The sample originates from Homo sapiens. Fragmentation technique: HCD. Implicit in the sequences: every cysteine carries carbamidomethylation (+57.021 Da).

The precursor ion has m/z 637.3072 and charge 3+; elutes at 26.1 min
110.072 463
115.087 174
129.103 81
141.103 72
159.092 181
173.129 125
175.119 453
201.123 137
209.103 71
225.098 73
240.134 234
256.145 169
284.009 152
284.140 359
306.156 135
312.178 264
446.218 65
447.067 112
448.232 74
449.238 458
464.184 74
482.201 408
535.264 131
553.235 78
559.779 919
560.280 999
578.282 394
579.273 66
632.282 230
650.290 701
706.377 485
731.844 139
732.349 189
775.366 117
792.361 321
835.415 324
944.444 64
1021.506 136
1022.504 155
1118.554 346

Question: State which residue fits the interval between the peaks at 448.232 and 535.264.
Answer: A difference of 87.032 is observed; it matches serine (S), residue mass 87.032.

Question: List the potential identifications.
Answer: AAPAHSAADPWEKEHHR
Reliability: high, 99%

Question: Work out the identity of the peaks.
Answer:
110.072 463 immonium H
115.087 174 a2+
129.103 81 ?
141.103 72 ?
159.092 181 immonium W
173.129 125 ?
175.119 453 y1+
201.123 137 ?
209.103 71 internal AH
225.098 73 internal HS
240.134 234 b3+
256.145 169 internal PW-CO
284.009 152 ?
284.140 359 internal PW
306.156 135 internal PAH
312.178 264 y2+
446.218 65 ?
447.067 112 ?
448.232 74 b5+
449.238 458 y3+
464.184 74 ?
482.201 408 ?
535.264 131 b6+
553.235 78 ?
559.779 919 y8++
560.280 999 y8++ isotope
578.282 394 y4+
579.273 66 ?
632.282 230 ?
650.290 701 ?
706.377 485 y5+
731.844 139 y12++
732.349 189 y12++ isotope
775.366 117 ?
792.361 321 b9+
835.415 324 y6+
944.444 64 ?
1021.506 136 y7+
1022.504 155 y7+ isotope
1118.554 346 y8+

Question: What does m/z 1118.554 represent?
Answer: The ion y8+ gives the peak at m/z 1118.554; it corresponds to the last 8 residues (PWEKEHHR), charge 1+.

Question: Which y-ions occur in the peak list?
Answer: y1, y2, y3, y4, y5, y6, y7, y8 and y12.

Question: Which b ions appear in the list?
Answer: b3, b5, b6 and b9.

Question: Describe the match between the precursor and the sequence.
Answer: The calculated value is m/z 637.3066, and the resulting error is +1.0 ppm.